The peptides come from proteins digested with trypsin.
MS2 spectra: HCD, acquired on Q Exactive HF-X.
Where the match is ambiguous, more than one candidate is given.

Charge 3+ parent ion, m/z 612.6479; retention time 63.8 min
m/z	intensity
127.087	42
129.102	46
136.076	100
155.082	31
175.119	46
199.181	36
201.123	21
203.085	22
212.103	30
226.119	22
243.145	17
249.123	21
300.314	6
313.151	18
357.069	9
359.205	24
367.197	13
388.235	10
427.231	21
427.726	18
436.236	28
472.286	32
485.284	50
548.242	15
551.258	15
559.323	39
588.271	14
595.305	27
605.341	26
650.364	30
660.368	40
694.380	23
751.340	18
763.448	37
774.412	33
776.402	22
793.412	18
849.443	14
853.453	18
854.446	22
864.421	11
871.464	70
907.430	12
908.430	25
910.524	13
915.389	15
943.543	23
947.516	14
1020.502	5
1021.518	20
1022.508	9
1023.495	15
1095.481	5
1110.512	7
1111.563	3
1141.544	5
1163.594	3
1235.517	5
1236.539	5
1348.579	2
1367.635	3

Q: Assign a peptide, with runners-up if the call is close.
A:
1) GPASQFYITPNTSLSPR: 0.99

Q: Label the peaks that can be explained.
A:
- 127.087: a2
- 136.076: Y immonium
- 155.082: b2
- 175.119: y1
- 201.123: internal SL
- 212.103: internal PN
- 226.119: b3
- 313.151: b4
- 359.205: y3
- 427.231: y8-H2O++
- 427.726: y8-NH3++
- 436.236: y8++
- 472.286: y4
- 559.323: y5
- 660.368: y6
- 751.340: b7
- 774.412: y7
- 853.453: y8-H2O
- 864.421: b8
- 871.464: y8